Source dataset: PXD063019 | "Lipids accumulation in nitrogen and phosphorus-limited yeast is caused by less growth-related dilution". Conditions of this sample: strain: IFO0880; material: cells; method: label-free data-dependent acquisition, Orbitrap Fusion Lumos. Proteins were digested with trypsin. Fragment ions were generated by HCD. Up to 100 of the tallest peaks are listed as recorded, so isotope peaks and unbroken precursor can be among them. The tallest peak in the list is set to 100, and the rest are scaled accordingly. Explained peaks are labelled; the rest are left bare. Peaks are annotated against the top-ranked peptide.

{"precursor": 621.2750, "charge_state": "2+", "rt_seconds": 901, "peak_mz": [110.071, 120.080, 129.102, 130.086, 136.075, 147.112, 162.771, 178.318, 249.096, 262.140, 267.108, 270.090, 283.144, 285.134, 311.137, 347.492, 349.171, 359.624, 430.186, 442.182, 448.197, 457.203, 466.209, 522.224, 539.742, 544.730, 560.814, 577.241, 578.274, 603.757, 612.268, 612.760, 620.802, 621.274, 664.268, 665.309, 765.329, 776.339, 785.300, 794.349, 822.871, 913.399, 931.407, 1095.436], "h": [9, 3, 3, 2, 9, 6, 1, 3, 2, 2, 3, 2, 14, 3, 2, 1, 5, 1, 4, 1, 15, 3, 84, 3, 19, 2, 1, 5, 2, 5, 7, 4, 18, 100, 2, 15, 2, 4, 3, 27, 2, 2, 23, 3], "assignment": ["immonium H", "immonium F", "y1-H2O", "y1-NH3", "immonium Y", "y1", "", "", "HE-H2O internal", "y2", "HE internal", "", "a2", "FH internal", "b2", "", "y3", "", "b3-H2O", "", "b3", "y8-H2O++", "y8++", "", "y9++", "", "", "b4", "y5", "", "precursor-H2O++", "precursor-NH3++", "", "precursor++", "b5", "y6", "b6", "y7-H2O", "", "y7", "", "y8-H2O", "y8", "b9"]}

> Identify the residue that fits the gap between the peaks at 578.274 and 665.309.
The spacing of 87.035 matches serine (S), whose residue mass is 87.032.

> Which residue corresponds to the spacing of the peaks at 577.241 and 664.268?
Observed difference: 87.027. Matching residue: serine (S). Residue mass: 87.032.

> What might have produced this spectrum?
{"YFHESTQSDK": "firm, 99%"}